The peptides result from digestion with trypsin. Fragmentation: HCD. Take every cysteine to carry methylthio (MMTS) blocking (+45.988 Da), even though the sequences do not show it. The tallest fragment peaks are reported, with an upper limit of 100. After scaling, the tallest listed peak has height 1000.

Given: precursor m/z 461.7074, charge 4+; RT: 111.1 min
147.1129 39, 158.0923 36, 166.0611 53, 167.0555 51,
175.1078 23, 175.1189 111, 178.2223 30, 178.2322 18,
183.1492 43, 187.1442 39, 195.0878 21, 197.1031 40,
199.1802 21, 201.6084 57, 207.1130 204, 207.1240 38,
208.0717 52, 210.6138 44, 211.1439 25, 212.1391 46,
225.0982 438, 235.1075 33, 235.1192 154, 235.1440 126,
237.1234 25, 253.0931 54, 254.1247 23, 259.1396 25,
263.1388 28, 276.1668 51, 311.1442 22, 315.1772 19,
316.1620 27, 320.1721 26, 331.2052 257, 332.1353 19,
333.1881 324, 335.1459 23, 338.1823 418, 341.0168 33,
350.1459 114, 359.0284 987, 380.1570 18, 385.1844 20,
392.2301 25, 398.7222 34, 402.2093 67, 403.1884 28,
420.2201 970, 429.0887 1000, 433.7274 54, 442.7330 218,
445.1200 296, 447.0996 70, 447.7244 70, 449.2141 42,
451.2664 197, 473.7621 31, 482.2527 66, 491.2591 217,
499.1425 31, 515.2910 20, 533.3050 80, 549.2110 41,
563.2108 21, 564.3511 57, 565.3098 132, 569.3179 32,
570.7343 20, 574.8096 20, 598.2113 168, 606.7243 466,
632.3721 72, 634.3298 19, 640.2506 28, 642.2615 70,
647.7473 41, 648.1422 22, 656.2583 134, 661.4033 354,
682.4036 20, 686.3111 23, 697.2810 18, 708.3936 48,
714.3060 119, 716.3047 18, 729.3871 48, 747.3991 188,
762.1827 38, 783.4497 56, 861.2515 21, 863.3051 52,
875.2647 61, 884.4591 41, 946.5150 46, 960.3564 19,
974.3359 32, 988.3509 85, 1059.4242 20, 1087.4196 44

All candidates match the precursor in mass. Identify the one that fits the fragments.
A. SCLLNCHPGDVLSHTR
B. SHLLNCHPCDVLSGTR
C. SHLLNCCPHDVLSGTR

C. Matched ions (b and y): 9 for A, 18 for B and 23 for C.

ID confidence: high
Peak annotations:
y1-NH3 158.0923
y1 175.1189
a2 197.1031
y4-H2O++ 201.6084
PH-CO internal 207.1240
y4++ 210.6138
b2 225.0982
PH internal 235.1192
HD internal 253.0931
y2-NH3 259.1396
y2 276.1668
y3-H2O 315.1772
y3-NH3 316.1620
b3-H2O 320.1721
y3 333.1881
b3 338.1823
PHD internal 350.1459
y4-H2O 402.2093
y4 420.2201
y8-H2O++ 433.7274
y8++ 442.7330
PHDV internal 449.2141
b4 451.2664
y9-H2O++ 482.2527
y9++ 491.2591
CPHD internal 499.1425
y5-H2O 515.2910
y5 533.3050
b9++ 549.2110
b5 565.3098
b10-NH3++ 598.2113
b10++ 606.7243
y6 632.3721
y11++ 640.2506
b11-NH3++ 647.7473
b11++ 656.2583
a6 686.3111
y12++ 697.2810
b6 714.3060
y7-H2O 729.3871
y7 747.3991
b7 863.3051
y8 884.4591
b8 960.3564